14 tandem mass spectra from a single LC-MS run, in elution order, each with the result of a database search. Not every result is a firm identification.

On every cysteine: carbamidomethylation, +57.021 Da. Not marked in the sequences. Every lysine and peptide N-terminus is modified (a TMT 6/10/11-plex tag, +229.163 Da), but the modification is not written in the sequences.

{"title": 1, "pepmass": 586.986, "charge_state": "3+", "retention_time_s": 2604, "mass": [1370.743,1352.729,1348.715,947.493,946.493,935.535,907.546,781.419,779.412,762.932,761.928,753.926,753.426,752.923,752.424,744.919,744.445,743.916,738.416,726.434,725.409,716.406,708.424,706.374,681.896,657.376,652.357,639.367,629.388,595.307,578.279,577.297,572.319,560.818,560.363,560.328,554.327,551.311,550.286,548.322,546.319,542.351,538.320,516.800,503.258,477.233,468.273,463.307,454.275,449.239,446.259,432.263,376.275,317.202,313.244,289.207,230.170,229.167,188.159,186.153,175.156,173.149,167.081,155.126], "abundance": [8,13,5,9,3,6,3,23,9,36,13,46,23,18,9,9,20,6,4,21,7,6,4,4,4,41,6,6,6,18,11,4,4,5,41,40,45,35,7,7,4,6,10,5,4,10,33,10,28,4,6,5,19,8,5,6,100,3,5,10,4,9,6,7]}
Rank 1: SCTKPS[+79.9663]PSK (prob. 99%)
Bond coverage: 8 of 8
Peak identities:
| m/z | ion |
|---|---|
| 230.170 | cleaved tag |
| 289.207 | a1 |
| 317.202 | b1 |
| 376.275 | y1 |
| 449.239 | a2 |
| 463.307 | y2 |
| 468.273 | b4++ |
| 477.233 | b2 |
| 516.800 | b5++ |
| 542.351 | y3-H2O |
| 550.286 | a3 |
| 551.311 | b6-H3PO4++ |
| 554.327 | p-H3PO4+++ |
| 560.363 | y3 |
| 578.279 | b3 |
| 629.388 | y4-H3PO4 |
| 726.434 | y5-H3PO4 |
| 907.546 | a4 |
| 935.535 | b4 |

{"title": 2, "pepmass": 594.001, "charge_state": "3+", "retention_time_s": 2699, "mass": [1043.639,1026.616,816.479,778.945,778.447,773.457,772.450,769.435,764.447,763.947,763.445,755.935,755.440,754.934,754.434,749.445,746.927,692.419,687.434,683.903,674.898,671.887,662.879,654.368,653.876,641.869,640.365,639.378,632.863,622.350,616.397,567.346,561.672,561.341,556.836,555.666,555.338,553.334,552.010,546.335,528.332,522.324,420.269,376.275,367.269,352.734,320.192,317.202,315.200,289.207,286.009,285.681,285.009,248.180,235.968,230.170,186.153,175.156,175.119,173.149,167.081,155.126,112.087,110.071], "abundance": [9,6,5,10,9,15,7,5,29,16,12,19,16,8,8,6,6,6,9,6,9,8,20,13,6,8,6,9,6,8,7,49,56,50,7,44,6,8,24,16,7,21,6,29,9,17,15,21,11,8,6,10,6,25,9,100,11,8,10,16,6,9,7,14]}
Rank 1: SPRS[+79.9663]PLEATRK (prob. 99%)
Bond coverage: 5 of 10
Peak identities:
| m/z | ion |
|---|---|
| 112.087 | imm(R-NH3) |
| 230.170 | cleaved tag |
| 285.681 | b3++ |
| 289.207 | a1 |
| 317.202 | b1 |
| 320.192 | b4-H3PO4++ |
| 352.734 | y4++ |
| 376.275 | y1 |
| 522.324 | y7++ |
| 553.334 | b3-NH3 |
| 556.836 | y8-H3PO4++ |
| 561.341 | p-H3PO4+++ |
| 561.672 | p-H3PO4+++ M+1 |
| 616.397 | y3-NH3 |
| 639.378 | b4-H3PO4 |
| 653.876 | b10-H3PO4++ |
| 687.434 | y4-NH3 |
| 816.479 | y5-NH3 |
| 1026.616 | y7-NH3 |
| 1043.639 | y7 |

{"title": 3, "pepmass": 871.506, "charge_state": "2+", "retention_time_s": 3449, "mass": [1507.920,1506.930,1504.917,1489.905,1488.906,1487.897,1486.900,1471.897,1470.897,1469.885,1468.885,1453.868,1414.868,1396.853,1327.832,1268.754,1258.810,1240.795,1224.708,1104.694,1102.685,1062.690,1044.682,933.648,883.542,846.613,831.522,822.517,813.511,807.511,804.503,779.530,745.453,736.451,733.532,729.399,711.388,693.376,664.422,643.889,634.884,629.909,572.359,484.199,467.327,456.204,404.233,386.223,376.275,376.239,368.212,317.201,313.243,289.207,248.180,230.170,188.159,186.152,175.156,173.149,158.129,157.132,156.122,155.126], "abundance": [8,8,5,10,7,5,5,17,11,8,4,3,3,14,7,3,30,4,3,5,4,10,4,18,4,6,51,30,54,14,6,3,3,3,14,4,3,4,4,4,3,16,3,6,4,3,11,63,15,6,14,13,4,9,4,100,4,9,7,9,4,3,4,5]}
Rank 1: SS[+79.9663]PVESLKK (prob. 99%)
Bond coverage: 7 of 8
Peak identities:
| m/z | ion |
|---|---|
| 230.170 | cleaved tag |
| 289.207 | a1 |
| 317.201 | b1 |
| 376.275 | y1 |
| 386.223 | b2-H3PO4 |
| 456.204 | a2 |
| 467.327 | y4++ |
| 484.199 | b2 |
| 629.909 | y7++ |
| 634.884 | b8-H3PO4++ |
| 664.422 | y8-H3PO4++ |
| 711.388 | b5-H3PO4 |
| 733.532 | y2 |
| 822.517 | p-H3PO4++ |
| 846.613 | y3 |
| 883.542 | int PVESLK |
| 933.648 | y4 |
| 1044.682 | y5-H2O |
| 1062.690 | y5 |
| 1240.795 | y7-H2O |
| 1258.810 | y7 |
| 1268.754 | b8-H3PO4 |
| 1327.832 | y8-H3PO4 |

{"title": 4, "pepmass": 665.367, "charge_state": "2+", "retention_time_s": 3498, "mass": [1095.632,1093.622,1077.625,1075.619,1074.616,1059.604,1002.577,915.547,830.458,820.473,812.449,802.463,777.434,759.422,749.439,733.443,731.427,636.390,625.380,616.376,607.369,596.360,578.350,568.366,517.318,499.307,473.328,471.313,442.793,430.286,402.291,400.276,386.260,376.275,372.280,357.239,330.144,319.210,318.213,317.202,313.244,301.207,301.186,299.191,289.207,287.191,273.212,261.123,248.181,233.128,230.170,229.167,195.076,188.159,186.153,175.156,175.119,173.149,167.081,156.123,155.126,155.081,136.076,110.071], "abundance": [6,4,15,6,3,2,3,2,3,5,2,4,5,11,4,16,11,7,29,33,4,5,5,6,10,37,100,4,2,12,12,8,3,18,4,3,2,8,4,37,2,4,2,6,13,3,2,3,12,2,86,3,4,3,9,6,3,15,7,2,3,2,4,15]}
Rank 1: SIS[+79.9663]PYPK (prob. 99%)
Bond coverage: 6 of 6
Peak identities:
| m/z | ion |
|---|---|
| 136.076 | imm(Y) |
| 230.170 | cleaved tag |
| 233.128 | int PY-CO |
| 261.123 | int PY |
| 289.207 | a1 |
| 317.202 | b1 |
| 376.275 | y1 |
| 402.291 | a2 |
| 430.286 | b2 |
| 473.328 | y2 |
| 499.307 | b3-H3PO4 |
| 596.360 | b4-H3PO4 |
| 616.376 | p-H3PO4++ |
| 636.390 | y3 |
| 733.443 | y4 |
| 759.422 | b5-H3PO4 |
| 802.463 | y5-H3PO4 |
| 915.547 | y6-H3PO4 |

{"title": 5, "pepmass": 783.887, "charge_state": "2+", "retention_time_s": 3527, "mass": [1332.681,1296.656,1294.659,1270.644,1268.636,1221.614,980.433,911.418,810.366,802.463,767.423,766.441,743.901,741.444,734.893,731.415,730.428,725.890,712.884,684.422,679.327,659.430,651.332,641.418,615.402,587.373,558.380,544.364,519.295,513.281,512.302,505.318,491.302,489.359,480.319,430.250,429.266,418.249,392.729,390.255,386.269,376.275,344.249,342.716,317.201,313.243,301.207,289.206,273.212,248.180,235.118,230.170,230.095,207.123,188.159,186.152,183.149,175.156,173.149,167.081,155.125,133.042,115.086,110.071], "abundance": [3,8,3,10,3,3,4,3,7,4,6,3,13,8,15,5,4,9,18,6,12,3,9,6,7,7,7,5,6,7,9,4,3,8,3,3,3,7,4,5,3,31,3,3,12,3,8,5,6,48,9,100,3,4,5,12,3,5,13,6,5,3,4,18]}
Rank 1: STTCMTS[+79.9663]LK (prob. 98%)
Bond coverage: 8 of 8
Peak identities:
| m/z | ion |
|---|---|
| 133.042 | imm(C(cam)) |
| 230.170 | cleaved tag |
| 289.206 | a1 |
| 317.201 | b1 |
| 376.275 | y1 |
| 390.255 | a2 |
| 418.249 | b2 |
| 489.359 | y2 |
| 491.302 | a3 |
| 519.295 | b3 |
| 558.380 | y3-H3PO4 |
| 651.332 | a4 |
| 659.430 | y4-H3PO4 |
| 679.327 | b4 |
| 734.893 | p-H3PO4++ |
| 810.366 | b5 |
| 911.418 | b6 |
| 980.433 | b7-H3PO4 |

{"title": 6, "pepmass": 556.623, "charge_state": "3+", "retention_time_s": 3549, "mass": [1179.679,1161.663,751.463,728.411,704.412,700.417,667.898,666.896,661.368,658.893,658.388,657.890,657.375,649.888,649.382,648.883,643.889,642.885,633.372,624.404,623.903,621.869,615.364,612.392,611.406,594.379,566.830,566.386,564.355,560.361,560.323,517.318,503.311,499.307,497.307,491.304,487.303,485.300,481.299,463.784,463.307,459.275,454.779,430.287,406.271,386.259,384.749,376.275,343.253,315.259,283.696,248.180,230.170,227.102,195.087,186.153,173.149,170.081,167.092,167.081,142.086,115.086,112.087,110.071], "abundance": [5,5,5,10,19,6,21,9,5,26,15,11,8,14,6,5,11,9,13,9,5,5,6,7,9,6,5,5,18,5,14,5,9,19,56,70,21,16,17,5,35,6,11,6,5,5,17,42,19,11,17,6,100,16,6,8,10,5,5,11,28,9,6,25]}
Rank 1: LSS[+79.9663]LRAS[+79.9663]TSK (prob. 75%); or LSS[+79.9663]LRAST[+79.9663]SK (prob. 20%)
Peak identities for the first candidate:
| m/z | ion |
|---|---|
| 112.087 | imm(R-NH3) |
| 230.170 | cleaved tag |
| 315.259 | a1 |
| 343.253 | b1 |
| 376.275 | y1 |
| 384.749 | b5-H3PO4++ |
| 430.287 | b2 |
| 463.307 | y2 |
| 487.303 | y7-H3PO4++ |
| 499.307 | b3-H3PO4 |
| 564.355 | y3 |
| 612.392 | b4-H3PO4 |
| 633.372 | y4-H3PO4 |
| 704.412 | y5-H3PO4 |

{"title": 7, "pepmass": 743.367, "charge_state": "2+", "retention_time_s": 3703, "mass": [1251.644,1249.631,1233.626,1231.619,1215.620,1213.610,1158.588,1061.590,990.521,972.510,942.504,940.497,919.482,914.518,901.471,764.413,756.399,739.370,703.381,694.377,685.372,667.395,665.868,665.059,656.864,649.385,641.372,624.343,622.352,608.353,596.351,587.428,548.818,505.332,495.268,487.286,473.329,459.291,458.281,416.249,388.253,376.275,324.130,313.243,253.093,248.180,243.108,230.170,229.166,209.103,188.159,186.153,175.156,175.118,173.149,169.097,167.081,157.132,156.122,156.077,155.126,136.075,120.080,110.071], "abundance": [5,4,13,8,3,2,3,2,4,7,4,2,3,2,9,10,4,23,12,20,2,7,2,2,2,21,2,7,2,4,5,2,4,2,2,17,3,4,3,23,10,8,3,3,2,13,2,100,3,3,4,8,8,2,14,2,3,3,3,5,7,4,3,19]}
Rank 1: S[+79.9663]RSVSDSSVPR (prob. 40%); or SRSVSDS[+79.9663]SVPR (prob. 20%); or SRS[+79.9663]VSDSSVPR (prob. 10%); or SRSVS[+79.9663]DSSVPR (prob. 10%); or anything else (prob. 20%)
Peak identities for the first candidate:
| m/z | ion |
|---|---|
| 175.118 | y1 |
| 230.170 | cleaved tag |
| 458.281 | y4 |
| 694.377 | p-H3PO4++ |
| 739.370 | b4 |

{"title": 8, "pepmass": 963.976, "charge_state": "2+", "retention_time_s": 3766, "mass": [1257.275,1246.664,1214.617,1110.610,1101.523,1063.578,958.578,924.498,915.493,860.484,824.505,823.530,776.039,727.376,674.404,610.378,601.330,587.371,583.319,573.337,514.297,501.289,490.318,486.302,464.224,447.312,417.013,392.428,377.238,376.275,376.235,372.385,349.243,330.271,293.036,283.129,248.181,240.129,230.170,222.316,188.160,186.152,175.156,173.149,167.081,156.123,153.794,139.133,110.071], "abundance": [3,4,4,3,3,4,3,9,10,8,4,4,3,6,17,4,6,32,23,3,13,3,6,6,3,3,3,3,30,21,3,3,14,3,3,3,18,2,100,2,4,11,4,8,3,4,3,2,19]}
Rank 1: FHS[+79.9663]PSTTWSPNK (prob. 85%); or FHSPS[+79.9663]TTWSPNK (prob. 5%)
Bond coverage: 8 of 11
Peak identities for the first candidate:
| m/z | ion |
|---|---|
| 110.071 | imm(H) |
| 230.170 | cleaved tag |
| 349.243 | a1 |
| 376.275 | y1 |
| 377.238 | b1 |
| 486.302 | a2 |
| 490.318 | y2 |
| 514.297 | b2 |
| 583.319 | b3-H3PO4 |
| 587.371 | y3 |
| 674.404 | y4 |
| 860.484 | y5 |
| 1246.664 | y9 |

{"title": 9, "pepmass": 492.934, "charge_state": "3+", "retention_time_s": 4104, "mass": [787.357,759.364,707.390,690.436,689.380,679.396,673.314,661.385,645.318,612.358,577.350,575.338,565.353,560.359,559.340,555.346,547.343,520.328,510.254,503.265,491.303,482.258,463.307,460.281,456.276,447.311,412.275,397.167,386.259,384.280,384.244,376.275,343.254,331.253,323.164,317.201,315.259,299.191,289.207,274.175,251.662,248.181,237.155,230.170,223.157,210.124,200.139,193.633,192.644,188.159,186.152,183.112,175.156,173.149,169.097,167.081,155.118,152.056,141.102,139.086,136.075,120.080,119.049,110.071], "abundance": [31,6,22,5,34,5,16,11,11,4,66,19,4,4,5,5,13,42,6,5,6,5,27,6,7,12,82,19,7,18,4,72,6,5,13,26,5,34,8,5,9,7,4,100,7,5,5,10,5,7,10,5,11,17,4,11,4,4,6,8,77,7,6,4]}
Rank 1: S[+79.9663]LYNLGGSK (prob. 99%)
Bond coverage: 8 of 8
Peak identities:
| m/z | ion |
|---|---|
| 136.075 | imm(Y) |
| 230.170 | cleaved tag |
| 251.662 | y3-H2O++ |
| 376.275 | y1 |
| 397.167 | b1 |
| 412.275 | b2-H3PO4 |
| 463.307 | y2 |
| 482.258 | a2 |
| 510.254 | b2 |
| 520.328 | y3 |
| 559.340 | y4-H2O |
| 575.338 | b3-H3PO4 |
| 577.350 | y4 |
| 645.318 | a3 |
| 673.314 | b3 |
| 689.380 | b4-H3PO4 |
| 690.436 | y5 |
| 759.364 | a4 |
| 787.357 | b4 |

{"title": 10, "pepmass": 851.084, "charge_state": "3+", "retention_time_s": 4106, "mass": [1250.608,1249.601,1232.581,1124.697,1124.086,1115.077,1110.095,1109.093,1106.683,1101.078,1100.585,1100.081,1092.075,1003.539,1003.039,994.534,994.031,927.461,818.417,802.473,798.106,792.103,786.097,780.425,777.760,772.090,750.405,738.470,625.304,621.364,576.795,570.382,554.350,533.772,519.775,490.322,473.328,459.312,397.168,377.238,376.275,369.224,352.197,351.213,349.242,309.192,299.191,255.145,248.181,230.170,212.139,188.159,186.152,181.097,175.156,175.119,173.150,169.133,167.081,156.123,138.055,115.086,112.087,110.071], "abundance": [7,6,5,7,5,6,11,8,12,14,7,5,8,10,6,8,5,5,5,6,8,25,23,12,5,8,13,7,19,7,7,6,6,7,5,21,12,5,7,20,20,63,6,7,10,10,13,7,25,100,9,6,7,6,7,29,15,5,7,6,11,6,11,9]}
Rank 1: FLMECRNS[+79.9663]PVTKT[+79.9663]PPR (prob. 85%); or FLMECRNS[+79.9663]PVT[+79.9663]KTPPR (prob. 15%)
Bond coverage: 7 of 15
Peak identities for the first candidate:
| m/z | ion |
|---|---|
| 112.087 | imm(R-NH3) |
| 175.119 | y1 |
| 230.170 | cleaved tag |
| 255.145 | y2-NH3 |
| 349.242 | a1 |
| 351.213 | y3-H2O |
| 352.197 | y3-NH3 |
| 369.224 | y3 |
| 377.238 | b1 |
| 490.322 | b2 |
| 533.772 | b6++ |
| 621.364 | b3 |
| 625.304 | b8-H3PO4++ |
| 750.405 | b4 |
| 818.417 | p-H3PO4+++ |
| 1106.683 | y8-H3PO4 |
| 1249.601 | b8-H3PO4 |
| 1250.608 | b8-H3PO4 M+1 |

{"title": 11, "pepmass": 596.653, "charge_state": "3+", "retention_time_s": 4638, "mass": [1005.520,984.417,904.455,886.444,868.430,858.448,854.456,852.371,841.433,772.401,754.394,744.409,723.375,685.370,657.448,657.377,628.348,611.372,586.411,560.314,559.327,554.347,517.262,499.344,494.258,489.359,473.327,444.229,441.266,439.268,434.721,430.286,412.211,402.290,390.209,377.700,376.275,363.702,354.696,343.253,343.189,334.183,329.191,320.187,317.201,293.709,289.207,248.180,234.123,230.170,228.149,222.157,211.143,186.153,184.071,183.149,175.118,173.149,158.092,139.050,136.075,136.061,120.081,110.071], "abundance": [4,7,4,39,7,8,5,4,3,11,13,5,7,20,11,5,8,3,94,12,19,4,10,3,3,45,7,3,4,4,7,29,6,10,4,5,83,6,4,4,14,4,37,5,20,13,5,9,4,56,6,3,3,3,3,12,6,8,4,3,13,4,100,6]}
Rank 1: SLES[+79.9663]GSNFAPLK (prob. 90%)
Bond coverage: 8 of 11
Peak identities:
| m/z | ion |
|---|---|
| 120.081 | imm(F) |
| 183.149 | int PL-CO |
| 211.143 | int PL |
| 230.170 | cleaved tag |
| 289.207 | a1 |
| 293.709 | y3++ |
| 317.201 | b1 |
| 376.275 | y1 |
| 402.290 | a2 |
| 430.286 | b2 |
| 489.359 | y2 |
| 559.327 | b3 |
| 586.411 | y3 |
| 628.348 | b4-H3PO4 |
| 657.448 | y4 |
| 685.370 | b5-H3PO4 |
| 772.401 | b6-H3PO4 |
| 852.371 | b6-H2O |
| 886.444 | b7-H3PO4 |
| 984.417 | b7 |

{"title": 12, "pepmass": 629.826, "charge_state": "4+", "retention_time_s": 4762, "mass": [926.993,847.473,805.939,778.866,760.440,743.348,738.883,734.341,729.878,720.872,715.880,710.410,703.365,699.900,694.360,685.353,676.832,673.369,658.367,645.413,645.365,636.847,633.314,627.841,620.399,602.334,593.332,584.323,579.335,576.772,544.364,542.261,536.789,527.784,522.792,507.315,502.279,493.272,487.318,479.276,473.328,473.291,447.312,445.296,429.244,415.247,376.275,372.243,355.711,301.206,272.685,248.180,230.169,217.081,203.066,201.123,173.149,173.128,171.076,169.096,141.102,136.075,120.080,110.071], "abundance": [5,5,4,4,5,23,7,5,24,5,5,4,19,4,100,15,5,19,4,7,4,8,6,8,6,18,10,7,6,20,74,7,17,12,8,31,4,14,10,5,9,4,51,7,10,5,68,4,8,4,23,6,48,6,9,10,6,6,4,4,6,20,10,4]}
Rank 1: TRPGS[+79.9663]FQSLSDALSDTPAK (prob. 95%)
Bond coverage: 10 of 18
Peak identities:
| m/z | ion |
|---|---|
| 120.080 | imm(F) |
| 141.102 | int PA-CO |
| 169.096 | int PA |
| 173.128 | int SL-CO |
| 201.123 | int SL |
| 203.066 | int SD |
| 217.081 | int DT |
| 230.169 | cleaved tag |
| 272.685 | y3++ |
| 355.711 | b5-H3PO4++ |
| 376.275 | y1 |
| 429.244 | b6-H3PO4++ |
| 447.312 | y2 |
| 487.318 | b2 |
| 493.272 | b7-H3PO4++ |
| 536.789 | b8-H3PO4++ |
| 542.261 | b7++ |
| 544.364 | y3 |
| 576.772 | b8-H2O++ |
| 593.332 | b9-H3PO4++ |
| 633.314 | b9-H2O++ |
| 636.847 | b10-H3PO4++ |
| 645.413 | y4 |
| 676.832 | b10-H2O++ |
| 694.360 | b11-H3PO4++ |
| 710.410 | b5-H3PO4 |
| 729.878 | b12-H3PO4++ |
| 734.341 | b11-H2O++ |
| 743.348 | b11++ |
| 760.440 | y5 |
| 778.866 | b12++ |
| 847.473 | y6 |

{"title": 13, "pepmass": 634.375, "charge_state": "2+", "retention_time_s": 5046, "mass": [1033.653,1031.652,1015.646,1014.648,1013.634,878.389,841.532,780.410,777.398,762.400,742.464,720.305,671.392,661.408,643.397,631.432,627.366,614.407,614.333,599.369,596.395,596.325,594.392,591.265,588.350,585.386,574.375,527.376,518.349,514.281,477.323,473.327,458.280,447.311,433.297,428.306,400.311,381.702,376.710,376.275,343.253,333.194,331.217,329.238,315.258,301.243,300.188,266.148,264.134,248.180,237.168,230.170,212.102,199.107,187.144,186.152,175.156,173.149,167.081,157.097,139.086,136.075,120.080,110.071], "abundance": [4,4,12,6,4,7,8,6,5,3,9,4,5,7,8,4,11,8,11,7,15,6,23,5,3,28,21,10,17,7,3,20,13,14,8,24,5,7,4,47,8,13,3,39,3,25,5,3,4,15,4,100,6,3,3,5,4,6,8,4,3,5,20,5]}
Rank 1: VVVS[+79.9663]PTK (prob. 99%)
Bond coverage: 6 of 6
Peak identities:
| m/z | ion |
|---|---|
| 230.170 | cleaved tag |
| 301.243 | a1 |
| 329.238 | b1 |
| 376.275 | y1 |
| 400.311 | a2 |
| 428.306 | b2 |
| 477.323 | y2 |
| 527.376 | b3 |
| 574.375 | y3 |
| 585.386 | p-H3PO4++ |
| 596.395 | b4-H3PO4 |
| 643.397 | y4-H3PO4 |
| 742.464 | y5-H3PO4 |
| 841.532 | y6-H3PO4 |

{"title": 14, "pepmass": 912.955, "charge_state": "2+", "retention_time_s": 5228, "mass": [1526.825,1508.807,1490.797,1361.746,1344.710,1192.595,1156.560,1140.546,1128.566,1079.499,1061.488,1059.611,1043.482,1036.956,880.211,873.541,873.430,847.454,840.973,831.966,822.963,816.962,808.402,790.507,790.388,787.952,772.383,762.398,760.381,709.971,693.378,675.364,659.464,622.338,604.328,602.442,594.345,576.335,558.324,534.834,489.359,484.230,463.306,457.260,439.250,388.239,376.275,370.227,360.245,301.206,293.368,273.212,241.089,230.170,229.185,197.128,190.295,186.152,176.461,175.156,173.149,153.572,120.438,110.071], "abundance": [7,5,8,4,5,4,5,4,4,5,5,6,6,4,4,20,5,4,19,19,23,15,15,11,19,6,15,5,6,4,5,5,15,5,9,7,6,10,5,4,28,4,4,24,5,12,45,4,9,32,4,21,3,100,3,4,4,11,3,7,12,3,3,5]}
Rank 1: ASS[+79.9663]FADM[+15.9949]MGILK (prob. 95%)
Bond coverage: 7 of 11
Peak identities:
| m/z | ion |
|---|---|
| 230.170 | cleaved tag |
| 273.212 | a1 |
| 301.206 | b1 |
| 360.245 | a2 |
| 370.227 | b2-H2O |
| 376.275 | y1 |
| 388.239 | b2 |
| 457.260 | b3-H3PO4 |
| 489.359 | y2 |
| 602.442 | y3 |
| 604.328 | b4-H3PO4 |
| 659.464 | y4 |
| 675.364 | b5-H3PO4 |
| 790.388 | b6-H3PO4 |
| 790.507 | y5 |
| 873.541 | y6-CH4SO |
| 1059.611 | y8-CH4SO |

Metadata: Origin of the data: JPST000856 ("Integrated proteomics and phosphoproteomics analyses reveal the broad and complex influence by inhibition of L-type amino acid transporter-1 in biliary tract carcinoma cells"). Organism of origin: Homo sapiens. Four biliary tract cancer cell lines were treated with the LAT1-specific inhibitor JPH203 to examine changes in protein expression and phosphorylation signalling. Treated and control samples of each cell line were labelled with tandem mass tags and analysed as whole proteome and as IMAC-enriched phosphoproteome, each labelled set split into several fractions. Recorded for this sample: strain: HuCCT1; material: biliary tract cancer cells; extract: IMAC phosphopeptide enrichment. Protease used: trypsin. Data were collected on Q Exactive.